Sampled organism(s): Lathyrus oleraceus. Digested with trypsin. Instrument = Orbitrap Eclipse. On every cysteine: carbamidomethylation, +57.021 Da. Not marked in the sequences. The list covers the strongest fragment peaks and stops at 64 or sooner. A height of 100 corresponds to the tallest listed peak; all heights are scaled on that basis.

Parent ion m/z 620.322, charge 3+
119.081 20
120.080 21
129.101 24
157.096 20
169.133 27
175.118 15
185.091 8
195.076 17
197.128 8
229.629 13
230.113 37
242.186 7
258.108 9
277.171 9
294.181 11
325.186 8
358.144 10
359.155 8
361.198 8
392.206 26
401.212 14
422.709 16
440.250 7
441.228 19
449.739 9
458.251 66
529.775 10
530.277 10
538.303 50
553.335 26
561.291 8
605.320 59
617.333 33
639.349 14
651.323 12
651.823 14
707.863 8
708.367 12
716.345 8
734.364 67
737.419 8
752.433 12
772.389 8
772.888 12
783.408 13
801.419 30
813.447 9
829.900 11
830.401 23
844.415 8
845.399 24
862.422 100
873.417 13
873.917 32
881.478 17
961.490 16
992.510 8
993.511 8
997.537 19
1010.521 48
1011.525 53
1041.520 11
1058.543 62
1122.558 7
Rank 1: LKEVM[+15.9949]PSPVQEFPWR, 0.99
Theoretical neutral mass: 1857.9447 Da
Explained intensity: 63%
Cleavages seen: 10 of 14
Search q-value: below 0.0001
From protein: Embryo defective 1273 (KIW84_060512, A0A9D5A5A8)
Species: Pisum sativum
Neutral mass: 1857.944 Da
Assignments: y1+ at 175.12, y2+ at 361.20, y3+ at 458.25, y3++ at 229.63, y4+ at 605.32, y5+ at 734.36, y6+ at 862.42, y7+ at 961.49, y8+ at 1058.54, y8++ at 529.78, b2+ at 242.19, b5+ at 617.33, b7+ at 801.42, b7++ at 401.21, b8++ at 449.74, b9+ at 997.54, y3-NH3+ at 441.23, y5-H2O+ at 716.35, y6-H2O+ at 844.42, y6-NH3+ at 845.40, y6-H2O++ at 422.71, y8-NH3+ at 1041.52, b5-CH4SO+ at 553.34, b7-CH4SO+ at 737.42, b7-H2O+ at 783.41, b7-H2O++ at 392.21, int. PS-CO at 157.10, int. PV-CO at 169.13, int. PS at 185.09, int. PV at 197.13, int. QE-CO at 230.11, int. QE at 258.11, int. PVQ at 325.19, F immonium at 120.08, y8++ 13C at 530.28